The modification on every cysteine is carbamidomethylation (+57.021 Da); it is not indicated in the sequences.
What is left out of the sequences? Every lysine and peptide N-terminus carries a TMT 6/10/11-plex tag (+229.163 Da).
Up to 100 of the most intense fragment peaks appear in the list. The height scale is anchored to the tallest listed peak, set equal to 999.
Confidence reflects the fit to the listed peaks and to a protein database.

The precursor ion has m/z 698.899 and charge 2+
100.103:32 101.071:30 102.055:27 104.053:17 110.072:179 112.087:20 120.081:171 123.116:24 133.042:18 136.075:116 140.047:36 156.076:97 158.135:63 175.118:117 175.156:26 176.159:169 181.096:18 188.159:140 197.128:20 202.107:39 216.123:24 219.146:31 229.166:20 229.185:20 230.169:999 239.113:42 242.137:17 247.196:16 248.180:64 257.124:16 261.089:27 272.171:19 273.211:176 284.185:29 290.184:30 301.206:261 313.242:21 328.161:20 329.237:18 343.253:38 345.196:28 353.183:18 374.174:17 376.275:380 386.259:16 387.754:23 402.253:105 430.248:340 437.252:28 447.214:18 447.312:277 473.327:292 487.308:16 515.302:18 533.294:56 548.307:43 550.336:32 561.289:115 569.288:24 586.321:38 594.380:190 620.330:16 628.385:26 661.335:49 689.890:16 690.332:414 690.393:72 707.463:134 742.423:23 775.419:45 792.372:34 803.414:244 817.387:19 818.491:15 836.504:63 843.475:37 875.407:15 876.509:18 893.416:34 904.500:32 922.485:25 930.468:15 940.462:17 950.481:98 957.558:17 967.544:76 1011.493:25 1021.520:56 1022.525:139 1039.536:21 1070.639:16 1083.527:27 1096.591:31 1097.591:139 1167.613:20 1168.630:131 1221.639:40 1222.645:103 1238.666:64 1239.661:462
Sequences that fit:
* AEMELFAK (confidence 0.99)
Observed mass: 1395.783 Da | Stretches of unproven order: none
Peaks accounted for:
Imm-E: 102.055
Imm-M: 104.053
Imm-F: 120.081
whole tag: 230.169
int EM: 261.089
a1: 273.211
b1: 301.206
int MEL: 374.174
y1: 376.275
a2: 402.253
b2: 430.248
y2: 447.312
a3: 533.294
b3: 561.289
y3: 594.380
p-H2O++: 689.890
b4: 690.332
y4: 707.463
a5: 775.419
b5: 803.414
y5-H2O: 818.491
y5: 836.504
a6: 922.485
b6: 950.481
y6: 967.544
b7: 1021.520
y7: 1096.591

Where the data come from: This sample is of Nematostella vectensis origin. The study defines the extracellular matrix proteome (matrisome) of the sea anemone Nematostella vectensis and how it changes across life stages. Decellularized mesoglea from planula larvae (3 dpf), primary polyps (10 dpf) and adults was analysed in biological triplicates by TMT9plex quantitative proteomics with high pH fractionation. The sample: material: decellularized mesoglea (extracellular matrix). For digestion, trypsin was used. Spectra were acquired on Q Exactive.